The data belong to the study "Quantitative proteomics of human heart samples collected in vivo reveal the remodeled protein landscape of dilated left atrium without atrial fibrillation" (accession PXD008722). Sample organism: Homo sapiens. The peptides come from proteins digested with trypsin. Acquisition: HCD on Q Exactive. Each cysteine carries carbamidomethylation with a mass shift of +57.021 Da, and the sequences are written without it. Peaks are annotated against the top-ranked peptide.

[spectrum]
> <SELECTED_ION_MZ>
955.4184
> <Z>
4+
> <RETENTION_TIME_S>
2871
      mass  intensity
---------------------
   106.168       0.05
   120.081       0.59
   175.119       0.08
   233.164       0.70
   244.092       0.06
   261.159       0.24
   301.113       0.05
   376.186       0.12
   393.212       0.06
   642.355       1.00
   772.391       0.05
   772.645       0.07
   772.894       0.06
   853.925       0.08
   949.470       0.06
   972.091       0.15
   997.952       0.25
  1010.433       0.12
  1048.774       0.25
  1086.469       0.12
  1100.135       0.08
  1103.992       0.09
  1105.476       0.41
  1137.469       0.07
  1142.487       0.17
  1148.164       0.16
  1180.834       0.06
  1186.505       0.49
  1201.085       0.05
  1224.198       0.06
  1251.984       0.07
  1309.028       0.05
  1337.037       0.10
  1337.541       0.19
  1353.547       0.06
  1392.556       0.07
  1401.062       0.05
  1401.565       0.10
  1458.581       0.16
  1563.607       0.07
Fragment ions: {"immonium F": 120.081, "y1": 175.119, "a2": 233.164, "int DQ": 244.092, "b2": 261.159, "int DQG": 301.113, "b3": 376.186, "y5": 642.355, "y16++": 997.952, "y18++": 1103.992}
Sequence: FLDQGLDDNYCRN[Deamidated]PDGSERPWCYTTDPQIER
Assignment confidence: 10%
Runners-up: FLDQGLDDNYCRNPDGSERPWCYTTDPQIER at M+1 [10%]; FLDQGLDDN[Deamidated]YCRNPDGSERPWCYTTDPQIER [10%]; FLDQ[Deamidated]GLDDNYCRNPDGSERPWCYTTDPQIER [5%]; something unlisted [65%]
Neutral mass: 3817.644 Da